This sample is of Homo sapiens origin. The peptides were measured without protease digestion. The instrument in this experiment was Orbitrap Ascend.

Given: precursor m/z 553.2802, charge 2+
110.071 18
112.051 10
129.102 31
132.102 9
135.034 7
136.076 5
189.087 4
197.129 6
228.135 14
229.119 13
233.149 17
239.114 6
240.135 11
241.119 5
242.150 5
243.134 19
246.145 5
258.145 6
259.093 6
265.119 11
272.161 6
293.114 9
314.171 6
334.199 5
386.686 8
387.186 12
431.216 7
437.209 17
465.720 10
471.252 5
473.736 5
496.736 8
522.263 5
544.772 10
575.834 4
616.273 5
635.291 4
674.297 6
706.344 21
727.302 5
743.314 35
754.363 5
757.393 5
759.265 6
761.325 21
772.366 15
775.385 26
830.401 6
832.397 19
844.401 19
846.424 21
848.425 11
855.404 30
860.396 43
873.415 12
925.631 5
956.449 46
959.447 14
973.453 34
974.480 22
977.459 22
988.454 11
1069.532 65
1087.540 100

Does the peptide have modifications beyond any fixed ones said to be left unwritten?
None.

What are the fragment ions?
[(132.102, "y1"), (233.149, "y2"), (334.199, "y3"), (471.252, "y4"), (848.425, "y7"), (977.459, "y8"), (258.145, "b2"), (387.186, "b3"), (772.366, "b6"), (386.686, "b6^2"), (873.415, "b7"), (437.209, "b7^2"), (830.401, "y7-H2O"), (959.447, "y8-H2O"), (240.135, "b2-H2O"), (241.119, "b2-NH3"), (754.363, "b6-H2O"), (855.404, "b7-H2O"), (956.449, "b8-H2O"), (544.772, "parent-NH3^2"), (110.071, "Imm-H")]

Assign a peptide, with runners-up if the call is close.
KEEFTHTTL
Assignment confidence: very strong, 99%
Looks chimeric with: REMQESVQV (2+), giving y2 246.145, b5 674.297, b6 761.325, b7 860.396, b8 988.454